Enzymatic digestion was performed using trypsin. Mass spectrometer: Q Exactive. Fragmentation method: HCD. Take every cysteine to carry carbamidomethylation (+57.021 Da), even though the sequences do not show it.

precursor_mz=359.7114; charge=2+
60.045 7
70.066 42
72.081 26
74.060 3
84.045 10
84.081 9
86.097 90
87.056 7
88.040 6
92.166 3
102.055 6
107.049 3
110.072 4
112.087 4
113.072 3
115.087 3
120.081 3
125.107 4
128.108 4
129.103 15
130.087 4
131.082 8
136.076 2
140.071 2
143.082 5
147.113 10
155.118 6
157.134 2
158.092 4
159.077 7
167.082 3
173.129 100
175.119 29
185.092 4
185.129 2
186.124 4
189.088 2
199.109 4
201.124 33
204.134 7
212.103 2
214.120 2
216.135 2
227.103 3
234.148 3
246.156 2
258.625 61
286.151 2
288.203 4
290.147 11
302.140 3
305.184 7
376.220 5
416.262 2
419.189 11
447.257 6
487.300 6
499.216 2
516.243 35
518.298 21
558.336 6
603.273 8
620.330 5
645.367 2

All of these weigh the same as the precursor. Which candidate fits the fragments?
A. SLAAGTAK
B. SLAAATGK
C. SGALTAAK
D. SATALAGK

SLAAATGK, labeled B.

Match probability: 99%
Fragment matches:
y1+: 147.113
y2+: 204.134
y3+: 305.184
y4+: 376.220
y5+: 447.257
y6+: 518.298
b2+: 201.124
y1-H2O+: 129.103
y1-NH3+: 130.087
y2-H2O+: 186.124
a1+: 60.045
a2+: 173.129
int AA-CO: 115.087
int TG-CO: 131.082
int AA: 143.082
int LA-CO: 157.134
int TG: 159.077
int LA: 185.129
int AAA: 214.120
immonium T: 74.060
immonium K-NH3: 84.081
immonium L/I: 86.097